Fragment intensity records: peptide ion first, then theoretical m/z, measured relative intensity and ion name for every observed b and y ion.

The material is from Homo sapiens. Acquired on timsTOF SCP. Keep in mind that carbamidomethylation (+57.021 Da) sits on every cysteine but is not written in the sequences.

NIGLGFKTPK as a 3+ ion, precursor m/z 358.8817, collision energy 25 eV
228.134 (0.957) b2
244.166 (1.000) y2
339.203 (0.736) y6²⁺
345.213 (0.792) y3
395.745 (0.810) y7²⁺
424.255 (0.926) y8²⁺
473.308 (0.515) y4
620.377 (0.797) y5
677.398 (0.135) y6
847.504 (0.442) y8

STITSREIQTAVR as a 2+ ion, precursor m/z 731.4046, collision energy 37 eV
274.187 (0.349) y2
446.272 (0.120) y4
574.331 (1.000) y5
646.352 (0.645) b6
687.415 (0.717) y6
775.394 (0.464) b7
816.457 (0.500) y7
888.479 (0.283) b8
1016.537 (0.151) b9

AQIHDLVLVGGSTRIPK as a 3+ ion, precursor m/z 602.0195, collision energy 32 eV
244.166 (0.557) y2
351.219 (0.470) y6²⁺
357.250 (0.458) y3
379.730 (0.470) y7²⁺
389.216 (0.411) b7²⁺
408.240 (0.581) y8²⁺
445.758 (0.538) b8²⁺
450.246 (0.158) b4
457.775 (0.648) y9²⁺
495.293 (0.296) b9²⁺
513.351 (0.249) y4
514.317 (0.458) y10²⁺
563.851 (0.470) y11²⁺
565.273 (0.202) b5
614.398 (0.320) y5
677.906 (0.403) y13²⁺
678.357 (0.209) b6
701.430 (0.257) y6
724.404 (0.625) b14²⁺
746.436 (0.411) y14²⁺
758.452 (0.375) y7
777.425 (0.771) b7
780.946 (0.308) b15²⁺
802.978 (0.324) y15²⁺
815.473 (1.000) y8
867.007 (0.281) y16²⁺
890.509 (0.648) b8
914.542 (0.289) y9
1027.626 (0.221) y10

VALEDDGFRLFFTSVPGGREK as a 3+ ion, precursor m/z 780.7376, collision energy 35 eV
284.197 (0.364) b3
322.180 (0.557) y6²⁺
371.714 (0.193) y7²⁺
465.754 (0.770) y9²⁺
546.299 (0.389) y5
632.322 (0.431) b11²⁺
643.293 (0.201) b6
643.352 (1.000) y6
705.856 (0.619) b12²⁺
742.421 (0.247) y7
756.380 (0.456) b13²⁺
799.896 (0.456) b14²⁺
829.453 (0.314) y8
906.973 (0.414) y16²⁺
930.500 (0.339) y9
964.487 (0.352) y17²⁺
1029.008 (0.335) y18²⁺
1085.550 (0.531) y19²⁺
1116.568 (0.243) b10

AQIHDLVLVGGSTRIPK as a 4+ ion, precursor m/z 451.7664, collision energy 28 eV
379.730 (0.961) y7²⁺
408.240 (0.776) y8²⁺
450.246 (0.436) b4
457.775 (0.711) y9²⁺
565.273 (0.615) b5
614.398 (0.410) y5
678.357 (0.667) b6
701.430 (0.590) y6
758.452 (0.244) y7
777.425 (0.122) b7
815.473 (1.000) y8
890.509 (0.500) b8
914.542 (0.385) y9
1027.626 (0.385) y10

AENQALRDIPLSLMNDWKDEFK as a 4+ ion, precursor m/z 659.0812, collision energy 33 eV
294.181 (1.000) y2
315.130 (0.427) b3
423.224 (0.633) y3
426.716 (0.773) y6²⁺
449.723 (0.807) b8²⁺
538.251 (0.293) y4
541.251 (0.200) y8²⁺
606.771 (0.880) y9²⁺
666.346 (0.753) y5
706.829 (0.160) y11²⁺
783.411 (0.267) b7
811.898 (0.660) y13²⁺
852.425 (0.413) y6
898.438 (0.453) b8
1011.522 (0.626) b9
1081.495 (0.060) y8
1096.064 (0.540) y18²⁺
1412.651 (0.393) y11